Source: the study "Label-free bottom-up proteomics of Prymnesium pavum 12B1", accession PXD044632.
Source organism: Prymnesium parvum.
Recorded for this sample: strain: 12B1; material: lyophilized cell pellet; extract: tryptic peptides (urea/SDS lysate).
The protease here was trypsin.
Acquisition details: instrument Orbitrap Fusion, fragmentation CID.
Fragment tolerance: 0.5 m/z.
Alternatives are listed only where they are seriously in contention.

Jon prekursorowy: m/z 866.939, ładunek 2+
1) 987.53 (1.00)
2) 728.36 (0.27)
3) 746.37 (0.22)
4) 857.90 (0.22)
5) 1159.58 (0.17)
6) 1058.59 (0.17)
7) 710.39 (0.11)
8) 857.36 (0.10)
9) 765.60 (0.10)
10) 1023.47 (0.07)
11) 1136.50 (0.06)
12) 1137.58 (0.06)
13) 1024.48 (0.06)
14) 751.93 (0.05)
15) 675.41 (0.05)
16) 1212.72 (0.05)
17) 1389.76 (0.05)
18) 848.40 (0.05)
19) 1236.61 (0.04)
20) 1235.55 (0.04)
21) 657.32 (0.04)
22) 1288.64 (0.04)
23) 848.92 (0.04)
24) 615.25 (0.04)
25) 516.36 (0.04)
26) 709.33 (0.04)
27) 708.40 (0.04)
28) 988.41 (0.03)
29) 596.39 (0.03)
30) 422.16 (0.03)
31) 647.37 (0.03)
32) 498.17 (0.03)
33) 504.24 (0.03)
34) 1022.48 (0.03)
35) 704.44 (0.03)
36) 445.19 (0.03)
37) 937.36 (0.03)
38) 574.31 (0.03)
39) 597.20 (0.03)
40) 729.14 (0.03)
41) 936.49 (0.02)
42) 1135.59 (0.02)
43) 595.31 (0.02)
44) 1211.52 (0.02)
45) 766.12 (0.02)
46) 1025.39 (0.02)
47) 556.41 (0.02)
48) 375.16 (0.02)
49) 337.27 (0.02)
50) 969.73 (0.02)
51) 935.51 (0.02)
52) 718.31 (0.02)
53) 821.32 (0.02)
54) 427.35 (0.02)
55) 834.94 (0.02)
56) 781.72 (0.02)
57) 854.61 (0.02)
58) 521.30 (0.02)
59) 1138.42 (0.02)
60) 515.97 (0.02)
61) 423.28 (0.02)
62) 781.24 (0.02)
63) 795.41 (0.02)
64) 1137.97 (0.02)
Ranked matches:
#1 MVLTETAPGETVESIR - 99%
Modified residues: none
Chemical formula: C73H125N19O27S
Monoisotopic mass: 1731.8713 Da
Share of listed intensity explained: 63%
Cleavages seen: 9 of 15
Source protein: Succinyl-CoA--3-ketoacid-CoA transferase (AB1Y20_008428, A0AB34IQ95)
Location: 188-203
Taxon: Prymnesium parvum
Observed mass: 1731.863 Da
Peak identities:
* 375.16 = y3
* 445.19 = b4
* 504.24 = y4
* 556.41 = b5-H2O
* 574.31 = b5
* 647.37 = a6
* 657.32 = b6-H2O
* 675.41 = b6
* 704.44 = y6
* 718.31 = a7
* 728.36 = b7-H2O
* 746.37 = b7
* 751.93 = y14²⁺
* 857.90 = parent-H2O²⁺
* 987.53 = y9
* 988.41 = y9 13C
* 1058.59 = y10
* 1159.58 = y11
* 1211.52 = b12-H2O
* 1288.64 = y12
* 1389.76 = y13